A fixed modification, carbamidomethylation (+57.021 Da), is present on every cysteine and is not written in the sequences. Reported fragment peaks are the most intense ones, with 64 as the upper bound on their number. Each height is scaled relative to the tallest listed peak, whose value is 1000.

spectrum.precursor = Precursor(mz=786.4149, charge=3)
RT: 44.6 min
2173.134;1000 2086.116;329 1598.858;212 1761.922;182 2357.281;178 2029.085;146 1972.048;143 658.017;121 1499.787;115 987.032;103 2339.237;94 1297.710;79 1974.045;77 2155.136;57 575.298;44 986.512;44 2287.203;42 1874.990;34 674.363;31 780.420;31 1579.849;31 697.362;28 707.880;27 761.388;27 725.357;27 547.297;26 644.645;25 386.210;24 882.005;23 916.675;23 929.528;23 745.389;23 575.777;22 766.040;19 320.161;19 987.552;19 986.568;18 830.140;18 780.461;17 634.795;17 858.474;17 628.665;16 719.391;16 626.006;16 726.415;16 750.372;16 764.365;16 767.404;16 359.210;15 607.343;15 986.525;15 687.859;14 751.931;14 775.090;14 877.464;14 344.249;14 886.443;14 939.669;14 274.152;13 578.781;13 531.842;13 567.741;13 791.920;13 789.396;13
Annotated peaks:
1297.710 y11
1499.787 y13
750.372 y13^2
1598.858 y14
1761.922 y15
1874.990 y16
1972.048 y17
986.512 y17^2
2029.085 y18
2086.116 y19
2173.134 y20
386.210 b5
858.474 b9
2155.136 y20-H2O
780.420 precursor-H2O^3
First choice: AISGGPLYVSDSPGKHNFELLR
Match confidence: 90%
Calculated monoisotopic mass: 2356.2175 Da
Precursor error: +2.3 ppm
Share of listed intensity explained: 63%
Measured neutral mass: 2356.223 Da
Residues whose order the peaks leave open: A1-I2, S10-D11, S12-R22

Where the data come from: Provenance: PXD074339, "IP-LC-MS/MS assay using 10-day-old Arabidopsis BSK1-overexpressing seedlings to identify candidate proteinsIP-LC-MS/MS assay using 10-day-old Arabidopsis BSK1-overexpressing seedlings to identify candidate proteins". Species sampled: Arabidopsis thaliana. Recorded for this sample: material: seedlings; time: 10 days; extract: anti-GFP immunoprecipitation. The peptides come from proteins digested with trypsin. The instrument in this experiment was timsTOF Pro; ions were fragmented by CID.